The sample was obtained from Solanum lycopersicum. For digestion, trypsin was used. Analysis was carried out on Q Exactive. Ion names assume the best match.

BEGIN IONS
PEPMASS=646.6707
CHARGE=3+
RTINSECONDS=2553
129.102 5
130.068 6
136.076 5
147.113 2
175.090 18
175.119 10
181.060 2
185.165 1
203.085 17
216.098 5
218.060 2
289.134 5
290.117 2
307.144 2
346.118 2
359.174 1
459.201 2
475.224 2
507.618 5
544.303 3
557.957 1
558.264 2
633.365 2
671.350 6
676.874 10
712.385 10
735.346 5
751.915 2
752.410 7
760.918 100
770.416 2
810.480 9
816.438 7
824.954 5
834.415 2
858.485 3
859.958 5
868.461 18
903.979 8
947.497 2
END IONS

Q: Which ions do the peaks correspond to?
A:
760.918: y14++
175.090: a2
868.461: y16++
203.085: b2
676.874: y12++
175.119: y1
712.385: y13++
810.480: y7
903.979: y17++
752.410: y14-NH3++
816.438: y15-NH3++
216.098: internal SQ
824.954: y15++
859.958: y16-NH3++
633.365: y11++
290.117: b3
751.915: y14-H2O++

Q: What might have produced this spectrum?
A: MASQPASNNARPPTVQIR - almost certain

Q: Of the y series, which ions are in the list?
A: y1, y7, y11, y12, y13, y14, y15, y16 and y17.

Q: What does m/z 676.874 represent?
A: Peak m/z 676.874 -> y12++: the last 12 residues (SNNARPPTVQIR), charge 2+.